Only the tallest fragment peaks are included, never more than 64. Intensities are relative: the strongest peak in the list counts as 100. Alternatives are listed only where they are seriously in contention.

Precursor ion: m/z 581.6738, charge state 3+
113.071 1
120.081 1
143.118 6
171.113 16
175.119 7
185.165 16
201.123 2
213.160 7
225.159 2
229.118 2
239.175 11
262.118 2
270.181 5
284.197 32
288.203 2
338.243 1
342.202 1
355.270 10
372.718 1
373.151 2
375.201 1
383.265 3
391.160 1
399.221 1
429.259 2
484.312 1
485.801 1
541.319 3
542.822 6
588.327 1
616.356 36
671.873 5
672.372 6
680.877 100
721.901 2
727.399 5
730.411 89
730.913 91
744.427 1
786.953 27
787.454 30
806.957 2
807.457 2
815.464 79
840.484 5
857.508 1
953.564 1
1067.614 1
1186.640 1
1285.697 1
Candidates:
#1 LGLVEFNILWNRIR | confident
PTMs: none; Chemical formula: C82H131N23O19; Precursor mass error: +0.2 ppm; Backbone bonds with an ion: 11 of 13; Protein match: Calpain-1 catalytic subunit (CAPN1, P07384); Neutral mass: 1742.000 Da
Fragment assignments: 680.88 y10 2+, 730.91 y11 2+ isotope, 730.41 y11 2+, 815.46 y13 2+, 616.36 y9 2+, 284.20 b3, 787.45 y12 2+ isotope, 786.95 y12 2+, 171.11 b2, 185.17 internal LV-CO, 355.27 a4, 175.12 y1, 213.16 internal LV, 672.37 y10-H2O 2+ isotope, 143.12 a2, 542.82 y8 2+, 671.87 y10-H2O 2+, 270.18 internal GLV, 727.40 y5-NH3, 840.48 y6-NH3, 383.27 b4, 541.32 y4-NH3, 229.12 internal VE, 807.46 y13-NH3 2+ isotope, 721.90 y11-NH3 2+, 806.96 y13-NH3 2+, 288.20 y2, 429.26 y6 2+, 262.12 internal FN, 373.15 internal EFN-H2O, 201.12 internal VE-CO, 744.43 y5, 399.22 internal GLVE, 485.80 y7 2+, 120.08 imm F, 372.72 y5 2+, 375.20 internal FNI, 953.56 y7-NH3, 391.16 internal EFN, 857.51 y6, 342.20 internal LVE, 1067.61 y8-NH3

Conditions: Biological source: Homo sapiens. Enzyme: trypsin. The spectra were recorded with HCD fragmentation.